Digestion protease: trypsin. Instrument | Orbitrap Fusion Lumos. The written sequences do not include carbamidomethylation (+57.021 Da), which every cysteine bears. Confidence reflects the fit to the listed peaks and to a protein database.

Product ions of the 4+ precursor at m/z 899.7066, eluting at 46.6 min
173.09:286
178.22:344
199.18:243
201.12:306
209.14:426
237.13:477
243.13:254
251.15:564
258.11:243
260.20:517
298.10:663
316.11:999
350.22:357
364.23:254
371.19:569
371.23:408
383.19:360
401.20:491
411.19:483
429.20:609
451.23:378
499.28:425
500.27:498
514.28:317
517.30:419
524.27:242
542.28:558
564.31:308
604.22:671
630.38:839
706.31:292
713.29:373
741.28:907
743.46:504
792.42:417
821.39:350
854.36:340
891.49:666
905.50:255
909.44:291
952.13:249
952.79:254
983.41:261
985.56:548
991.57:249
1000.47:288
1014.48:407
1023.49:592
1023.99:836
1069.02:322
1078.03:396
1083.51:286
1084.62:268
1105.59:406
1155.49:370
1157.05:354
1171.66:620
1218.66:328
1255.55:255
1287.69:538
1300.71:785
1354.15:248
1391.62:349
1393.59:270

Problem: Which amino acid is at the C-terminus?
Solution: Lysine (K).

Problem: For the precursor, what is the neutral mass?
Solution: With 1.00728 as the proton mass, (m/z − 1.00728) × 4 = 3594.797 Da.

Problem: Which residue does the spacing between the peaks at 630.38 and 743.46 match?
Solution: Between the peaks lies a gap of 113.08, matching leucine or isoleucine (L/I), for which the residue mass is 113.08.

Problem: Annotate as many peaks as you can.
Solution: y2+ +IK at 260.20, y4+ +QE at 517.30, y5+ +L at 630.38, y6+ +I at 743.46, y8+ +NQ at 985.56, y9+ +V at 1084.62, y10+ +S at 1171.66, y11+ +E at 1300.71, b3+ +EAD at 316.11, b4+ +L at 429.20, b5+ +L at 542.28, b7+ +LH at 792.42, b8+ +V at 891.49, b10+ +VD at 1105.59, b11+ +I at 1218.66, b18++ at 1023.49, y3-H2O+ at 371.23, y4-H2O+ at 499.28, y4-NH3+ at 500.27, y18-NH3++ at 1069.02, b3-H2O+ at 298.10, b4-H2O+ at 411.19, b5-H2O+ at 524.27, b12-H2O+ at 1287.69, b18-H2O++ at 1014.48, b24-H2O++ at 1354.15, a2+ at 173.09, a4+ at 401.20, a5+ at 514.28, int. IS at 201.12, int. HV-CO at 209.14, int. HV at 237.13, int. IE at 243.13, int. LH at 251.15, int. QE at 258.11, int. LHV at 350.22, int. LLH at 364.23, int. LQE at 371.19, int. HVVD at 451.23, int. PDFED at 604.22, int. PDFEDH at 741.28, b18++ iso1 at 1023.99

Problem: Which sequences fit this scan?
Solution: EADLLLHVVDISHPDFEDHIESVNQILQEIK 99%

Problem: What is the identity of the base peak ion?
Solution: The ion b3+ accounts for m/z 316.11: the first 3 residues (EAD), charge 1+.

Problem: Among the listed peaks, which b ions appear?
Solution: b3, b4, b5, b7, b8, b10, b11 and b18.

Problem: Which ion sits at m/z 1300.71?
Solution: m/z: 1300.71 | Ion: y11+ | Description: the last 11 residues (ESVNQILQEIK), charge 1+

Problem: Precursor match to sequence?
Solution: We calculate m/z 899.7124, so the error is -6.5 ppm.